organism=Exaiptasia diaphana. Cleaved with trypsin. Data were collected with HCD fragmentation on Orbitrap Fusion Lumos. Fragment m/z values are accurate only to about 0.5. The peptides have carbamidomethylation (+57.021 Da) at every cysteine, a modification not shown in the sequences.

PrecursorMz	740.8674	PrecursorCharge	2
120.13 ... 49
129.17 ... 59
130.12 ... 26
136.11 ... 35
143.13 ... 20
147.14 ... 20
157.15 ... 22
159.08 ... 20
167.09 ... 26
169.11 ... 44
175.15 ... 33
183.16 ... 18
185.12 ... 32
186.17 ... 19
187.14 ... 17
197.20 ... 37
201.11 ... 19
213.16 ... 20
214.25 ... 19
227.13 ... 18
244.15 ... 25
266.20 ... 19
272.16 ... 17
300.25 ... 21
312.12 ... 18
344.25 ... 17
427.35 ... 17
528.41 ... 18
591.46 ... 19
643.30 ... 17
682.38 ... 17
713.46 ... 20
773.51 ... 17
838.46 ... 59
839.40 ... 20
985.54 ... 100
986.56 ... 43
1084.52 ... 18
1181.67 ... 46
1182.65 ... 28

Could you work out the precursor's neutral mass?
1479.720 Da, calculated as (m/z − 1.00728) × 2.

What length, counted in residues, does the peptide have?
13 residues in total.

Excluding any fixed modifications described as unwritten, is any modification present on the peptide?
Nope.

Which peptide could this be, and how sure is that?
LADPVFVGFCAER
Chance of being right: 0.99

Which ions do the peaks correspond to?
[(175.15, "y1"), (682.38, "y5"), (838.46, "y7"), (985.54, "y8"), (1084.52, "y9"), (1181.67, "y10"), (591.46, "y10(2+)"), (185.12, "b2"), (300.25, "b3"), (643.30, "b6"), (167.09, "b2-H2O"), (272.16, "a3"), (157.15, "a2 or y1-H2O"), (120.13, "immonium F"), (839.40, "y7 13C"), (986.56, "y8 13C"), (1182.65, "y10 13C")]